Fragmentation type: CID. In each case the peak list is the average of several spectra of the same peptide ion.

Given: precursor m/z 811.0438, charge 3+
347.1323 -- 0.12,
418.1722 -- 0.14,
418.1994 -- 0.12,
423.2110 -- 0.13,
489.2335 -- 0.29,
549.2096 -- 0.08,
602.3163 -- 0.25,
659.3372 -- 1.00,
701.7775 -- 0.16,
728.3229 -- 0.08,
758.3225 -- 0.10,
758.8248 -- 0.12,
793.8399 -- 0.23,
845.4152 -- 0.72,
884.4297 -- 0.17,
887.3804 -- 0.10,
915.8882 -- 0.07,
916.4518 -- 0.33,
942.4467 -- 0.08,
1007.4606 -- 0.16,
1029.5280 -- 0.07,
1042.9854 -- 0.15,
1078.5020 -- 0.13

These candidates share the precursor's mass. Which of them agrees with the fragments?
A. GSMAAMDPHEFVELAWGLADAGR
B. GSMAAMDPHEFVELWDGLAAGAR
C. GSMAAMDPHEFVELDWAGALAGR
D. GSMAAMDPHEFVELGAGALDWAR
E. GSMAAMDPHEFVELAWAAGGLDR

Pick A, GSMAAMDPHEFVELAWGLADAGR. Match counts for b and y ions: 18 for A, 11 for B, 11 for C, 11 for D and 15 for E.

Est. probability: 0.99
Peaks accounted for: 347.13 [b4]; 418.17 [b5]; 418.20 [y4]; 423.21 [y8^2]; 489.23 [y5]; 549.21 [b6]; 602.32 [y6]; 659.34 [y7]; 701.78 [b13^2]; 758.32 [b14^2]; 758.82 [b14^2 M+1]; 793.84 [b15^2]; 845.42 [y8]; 884.43 [y16^2]; 916.45 [y9]; 1007.46 [b19^2]; 1029.53 [y10]; 1042.99 [y19^2]; 1078.50 [y20^2]